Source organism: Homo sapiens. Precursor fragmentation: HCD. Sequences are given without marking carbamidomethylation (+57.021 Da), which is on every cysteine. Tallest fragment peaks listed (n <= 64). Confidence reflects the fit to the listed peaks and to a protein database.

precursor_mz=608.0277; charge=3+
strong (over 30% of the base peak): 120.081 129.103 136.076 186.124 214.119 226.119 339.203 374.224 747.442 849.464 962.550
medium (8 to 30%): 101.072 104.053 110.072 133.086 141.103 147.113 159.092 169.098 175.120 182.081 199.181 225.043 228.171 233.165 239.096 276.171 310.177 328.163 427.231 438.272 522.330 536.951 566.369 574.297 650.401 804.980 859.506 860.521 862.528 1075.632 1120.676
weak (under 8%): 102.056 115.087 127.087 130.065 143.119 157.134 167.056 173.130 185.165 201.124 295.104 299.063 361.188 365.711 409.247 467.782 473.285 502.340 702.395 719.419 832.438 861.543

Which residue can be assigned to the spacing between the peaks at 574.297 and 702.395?
Taking the difference yields 128.098, in agreement with lysine (K), residue mass 128.095.

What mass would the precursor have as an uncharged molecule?
Result 1821.061 Da; calc: (m/z − 1.00728) × 3.

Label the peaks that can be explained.
101.07 [immonium Q], 120.08 [immonium F], 136.08 [immonium Y], 182.08 [y1+], 186.12 [a2+], 214.12 [b2+], 226.12 [int. PQ], 228.17 [int. VK], 276.17 [int. FK], 310.18 [y2+], 328.16 [b3+], 339.20 [int. IPQ], 361.19 [int. NVF], 365.71 [y6-NH3++], 374.22 [y6++], 409.25 [y3+], 427.23 [b4+], 438.27 [int. PQIV], 502.34 [int. KFII], 522.33 [y4+], 566.37 [int. PQIVK], 574.30 [b5+], 702.40 [b6+], 747.44 [y6+], 804.98 [y13++], 832.44 [b7-NH3+], 849.46 [b7+], 860.52 [y7+], 962.55 [b8+], 1075.63 [b9+], 1120.68 [y9+]

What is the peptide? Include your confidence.
NVNVFKFIIPQIVKY
Confidence: confident